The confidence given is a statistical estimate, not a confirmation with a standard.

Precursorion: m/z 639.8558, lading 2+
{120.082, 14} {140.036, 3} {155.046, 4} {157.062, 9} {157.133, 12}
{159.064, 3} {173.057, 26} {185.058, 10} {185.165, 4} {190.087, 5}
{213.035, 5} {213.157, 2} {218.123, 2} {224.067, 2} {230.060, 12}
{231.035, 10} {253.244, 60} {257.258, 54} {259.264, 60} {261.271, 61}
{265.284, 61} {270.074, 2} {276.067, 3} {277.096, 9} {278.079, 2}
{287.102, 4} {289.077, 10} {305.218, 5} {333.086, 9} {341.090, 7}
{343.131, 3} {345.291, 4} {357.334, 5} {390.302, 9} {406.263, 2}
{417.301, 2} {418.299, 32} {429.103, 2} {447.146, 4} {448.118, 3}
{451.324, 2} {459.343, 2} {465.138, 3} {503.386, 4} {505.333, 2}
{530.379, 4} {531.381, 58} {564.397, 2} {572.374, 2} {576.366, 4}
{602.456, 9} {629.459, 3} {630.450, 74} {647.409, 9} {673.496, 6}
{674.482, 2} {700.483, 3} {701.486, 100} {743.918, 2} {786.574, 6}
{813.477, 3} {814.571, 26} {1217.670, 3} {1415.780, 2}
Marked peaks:
465.138 → y4
418.299 → b1 +[+304.2071]-I
531.381 → b2 +L
630.450 → b3 +V
701.486 → b4 +A
814.571 → b5 +L
173.057 → y2-17
390.302 → a1
503.386 → a2
602.456 → a3
673.496 → a4
786.574 → a5
333.086 → int(C[+57.0215]DG)
Possible peptides: {"[+304.2071]-ILVALC[+57.0215]DGN": "high"}
PTMs: a TMTpro tag on the N-terminus and carbamidomethylation on C6
Elemental formula: C49[13C]7H96N12[15N]2O17S
Monoisotopic mass: 1277.6974 Da
Precursor error: -0.3 ppm
Cleavages seen: 5 of 8
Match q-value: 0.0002
Protein match: Annexin (Anxa1, G3I5L3)
Position in protein: 338-346
Precursor neutral mass: 1277.697 Da
Order not shown by the fragments: C6-N9

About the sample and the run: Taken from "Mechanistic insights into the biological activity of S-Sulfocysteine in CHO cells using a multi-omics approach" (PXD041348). The specimen is from Cricetulus griseus. Sample conditions: run type: fraction series; strain: CHO-K1 GS; material: cells; extract: tryptic peptides, high pH reversed-phase fraction; fraction: fraction 3. Proteins were cut into peptides with trypsin. MS used: timsTOF Pro.